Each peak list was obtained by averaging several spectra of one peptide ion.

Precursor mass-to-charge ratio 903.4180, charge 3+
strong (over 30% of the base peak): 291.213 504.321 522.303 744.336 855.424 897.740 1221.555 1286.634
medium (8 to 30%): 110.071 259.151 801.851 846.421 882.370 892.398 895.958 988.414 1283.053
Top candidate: (+144.10)-NLNNVYNMNHEDC(+57.02)VNNDNVK(+144.10), probability 90%
Modified residues: an iTRAQ 4-plex tag on the N-terminus, carbamidomethylation on C13 and an iTRAQ 4-plex tag on K20
Molecular formula: C105[13C]6H174N34[15N]2O39S2
Theoretical neutral mass: 2707.2322 Da
Matched intensity: 60%
Bonds covered: 7 of 19
Stretches of unproven order: L2-N9, H10-E11, C13-N15, N16-D17, N18-V19
Annotation: 110.071 immonium H, 259.151 b(1), 291.213 y(1), 504.321 y(3), 744.336 b(11)++, 801.851 b(12)++, 897.740 prec-NH3+++, 988.414 b(15)++, 1221.555 b(9)

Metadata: The sample originates from Plasmodium falciparum. Fragmentation mode: HCD.